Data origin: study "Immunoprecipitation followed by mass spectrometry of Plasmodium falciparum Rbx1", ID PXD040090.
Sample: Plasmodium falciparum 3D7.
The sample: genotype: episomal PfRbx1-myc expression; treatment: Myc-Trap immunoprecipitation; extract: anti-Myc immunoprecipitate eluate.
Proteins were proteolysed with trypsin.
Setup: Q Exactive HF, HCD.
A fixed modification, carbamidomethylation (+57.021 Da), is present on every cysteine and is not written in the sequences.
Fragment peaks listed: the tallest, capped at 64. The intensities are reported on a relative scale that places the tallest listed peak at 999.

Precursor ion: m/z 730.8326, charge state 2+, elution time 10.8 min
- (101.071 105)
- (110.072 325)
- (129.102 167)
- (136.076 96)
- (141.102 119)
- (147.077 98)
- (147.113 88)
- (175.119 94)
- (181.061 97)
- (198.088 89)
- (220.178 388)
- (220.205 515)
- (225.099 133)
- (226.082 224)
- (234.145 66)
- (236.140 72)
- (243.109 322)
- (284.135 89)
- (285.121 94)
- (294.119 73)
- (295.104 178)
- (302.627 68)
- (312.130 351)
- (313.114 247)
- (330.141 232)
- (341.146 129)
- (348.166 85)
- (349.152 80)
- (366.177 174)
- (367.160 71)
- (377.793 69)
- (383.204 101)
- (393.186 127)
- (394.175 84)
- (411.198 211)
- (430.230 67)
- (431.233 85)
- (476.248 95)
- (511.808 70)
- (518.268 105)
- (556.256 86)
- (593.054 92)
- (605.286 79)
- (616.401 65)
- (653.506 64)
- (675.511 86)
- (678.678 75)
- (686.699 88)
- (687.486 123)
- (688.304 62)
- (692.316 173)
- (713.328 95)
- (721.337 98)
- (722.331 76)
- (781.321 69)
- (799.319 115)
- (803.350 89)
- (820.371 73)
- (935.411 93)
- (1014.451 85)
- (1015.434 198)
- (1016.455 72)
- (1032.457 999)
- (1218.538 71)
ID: QNSVPDQSENQSK [near certain]
Mods: none | Chemical formula: C57H93N19O26 | Mass error: -2.2 ppm | Share of listed intensity explained: 48% | Cleavages seen: 10 of 12 | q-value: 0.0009 | From protein: non-specific serine/threonine protein kinase (PF3D7_1247500, Q8I4V7) | Protein positions: 541-553 | Species: Plasmodium falciparum | Measured neutral mass: 1459.651 Da | Order not fixed by the main ion series: Q1-N2, N10-Q11
What each peak is:
m/z 1032.46: y9
m/z 312.13: b3-H2O
m/z 243.11: b2
m/z 313.11: b3-NH3
m/z 330.14: b3
m/z 226.08: b2-NH3
m/z 411.20: b4-H2O
m/z 1015.43: y9-NH3
m/z 692.32: y6
m/z 129.10: y1-H2O
m/z 225.10: b2-H2O
m/z 341.15: int(PDQ)
m/z 101.07: a1
m/z 476.25: y4
m/z 935.41: y8
m/z 803.35: y7-NH3
m/z 147.11: y1
m/z 1014.45: y9-H2O
m/z 605.29: y5
m/z 722.33: precursor-NH3²⁺
m/z 820.37: y7
m/z 1218.54: y11
m/z 234.15: y2